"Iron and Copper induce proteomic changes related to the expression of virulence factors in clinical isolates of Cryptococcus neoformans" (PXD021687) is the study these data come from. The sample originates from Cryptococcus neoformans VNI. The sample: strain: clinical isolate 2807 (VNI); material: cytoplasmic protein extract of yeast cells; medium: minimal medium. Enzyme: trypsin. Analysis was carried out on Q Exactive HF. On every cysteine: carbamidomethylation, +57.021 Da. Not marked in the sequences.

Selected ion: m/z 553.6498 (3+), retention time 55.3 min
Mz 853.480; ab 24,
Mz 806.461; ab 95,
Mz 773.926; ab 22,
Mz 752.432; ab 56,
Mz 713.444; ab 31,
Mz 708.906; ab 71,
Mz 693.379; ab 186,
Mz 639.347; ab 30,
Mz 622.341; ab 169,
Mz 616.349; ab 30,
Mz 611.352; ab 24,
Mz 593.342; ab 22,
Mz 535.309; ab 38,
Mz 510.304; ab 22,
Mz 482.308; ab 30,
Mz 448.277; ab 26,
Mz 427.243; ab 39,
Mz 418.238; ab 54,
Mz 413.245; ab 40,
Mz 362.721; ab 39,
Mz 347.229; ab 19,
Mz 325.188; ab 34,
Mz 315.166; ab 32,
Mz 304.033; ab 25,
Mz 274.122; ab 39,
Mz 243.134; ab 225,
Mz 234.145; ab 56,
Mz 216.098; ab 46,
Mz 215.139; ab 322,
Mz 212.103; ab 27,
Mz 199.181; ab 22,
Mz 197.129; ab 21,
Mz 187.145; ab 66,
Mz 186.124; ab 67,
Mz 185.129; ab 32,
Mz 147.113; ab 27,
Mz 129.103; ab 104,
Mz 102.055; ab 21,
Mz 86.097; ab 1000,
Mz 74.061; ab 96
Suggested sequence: LEGKPNITLASSTISK [0.99]
Mods: none | Formula: C72H127N19O25 | Theoretical neutral mass: 1657.9251 Da | Intensity explained: 87% | From protein: Glucose-methanol-choline oxidoreductase (CNAG_05258, J9VS38) | Organism: Cryptococcus neoformans | Measured neutral mass: 1657.928 Da
Annotated peaks: y1^2+ (74.061), imm L/I (86.097), imm E (102.055), y1-H2O (129.103), y1 (147.113), int. LA (185.129), int. GK (186.124), int. PN (212.103), a2 (215.139), y2 (234.145), b2 (243.134), int. EGK (315.166), int. PNI (325.188), y3 (347.229), b8-H2O^2+ (418.238), b8^2+ (427.243), y4 (448.277), y5 (535.309), a6 (611.352), y12^2+ (616.349), y6 (622.341), b6 (639.347), y7 (693.379), y14^2+ (708.906), b7 (752.432), y8 (806.461), b8 (853.480)